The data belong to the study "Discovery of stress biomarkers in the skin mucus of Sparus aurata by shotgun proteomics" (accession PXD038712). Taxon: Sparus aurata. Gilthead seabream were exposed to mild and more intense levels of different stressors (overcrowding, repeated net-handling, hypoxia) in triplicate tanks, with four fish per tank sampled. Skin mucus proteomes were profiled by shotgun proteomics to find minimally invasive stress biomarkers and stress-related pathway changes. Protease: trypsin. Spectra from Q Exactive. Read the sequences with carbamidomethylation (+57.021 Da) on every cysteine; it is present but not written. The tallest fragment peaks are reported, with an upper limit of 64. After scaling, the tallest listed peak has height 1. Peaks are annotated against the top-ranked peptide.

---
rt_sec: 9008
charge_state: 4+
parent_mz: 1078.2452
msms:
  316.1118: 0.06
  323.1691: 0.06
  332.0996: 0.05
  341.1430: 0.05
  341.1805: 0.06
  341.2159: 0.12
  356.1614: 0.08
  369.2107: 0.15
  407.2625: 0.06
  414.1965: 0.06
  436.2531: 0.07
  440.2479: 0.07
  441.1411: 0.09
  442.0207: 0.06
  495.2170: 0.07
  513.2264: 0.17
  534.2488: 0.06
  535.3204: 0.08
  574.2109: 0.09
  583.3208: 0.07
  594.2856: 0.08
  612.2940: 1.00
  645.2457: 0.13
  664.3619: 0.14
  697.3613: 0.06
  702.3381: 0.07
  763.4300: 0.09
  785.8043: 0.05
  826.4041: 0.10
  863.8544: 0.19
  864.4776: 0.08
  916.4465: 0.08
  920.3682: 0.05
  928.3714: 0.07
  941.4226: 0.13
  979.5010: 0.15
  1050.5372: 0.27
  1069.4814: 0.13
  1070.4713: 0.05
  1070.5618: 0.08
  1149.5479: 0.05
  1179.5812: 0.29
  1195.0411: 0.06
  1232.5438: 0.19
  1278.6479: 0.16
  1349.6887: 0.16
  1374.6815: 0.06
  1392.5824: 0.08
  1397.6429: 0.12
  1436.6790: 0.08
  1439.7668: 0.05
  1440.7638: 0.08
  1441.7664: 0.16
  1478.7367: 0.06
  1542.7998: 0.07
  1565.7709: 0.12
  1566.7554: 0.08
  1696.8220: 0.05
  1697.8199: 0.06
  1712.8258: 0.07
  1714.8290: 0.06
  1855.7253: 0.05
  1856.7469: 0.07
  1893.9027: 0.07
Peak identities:
- 316.1118: internal EAD
- 323.1691: internal PPQ
- 332.0996: internal CGN
- 341.1430: b4
- 369.2107: internal PTAV
- 407.2625: y3
- 436.2531: internal PPQL
- 495.2170: b6-H2O
- 513.2264: b6
- 535.3204: y4
- 583.3208: internal PPQLF
- 594.2856: b7-H2O
- 612.2940: b7
- 664.3619: y5
- 697.3613: internal PPQLFN
- 763.4300: y6
- 864.4776: y7
- 916.4465: b10-H2O
- 979.5010: y8
- 1050.5372: y9
- 1179.5812: y10
- 1278.6479: y11
- 1349.6887: y12
- 1478.7367: y13
- 1565.7709: y14
- 1712.8258: y15
Candidate sequences:
- AGDPTAVPPQLFNEDQYCGNYEMFSEAVEADTVEQFLK 0.90
PTMs: only the fixed ones; Chemical formula: C190H277N45O66S2; Theoretical neutral mass: 4308.9144 Da; Matched intensity: 54%; From protein: SH3 domain-binding glutamic acid-rich-like protein 3 (SH3BGRL3, A0A671UT64); Location: 61-98; Order taken from the database: A1-P4, T5-A6, P8-M23, F36-K38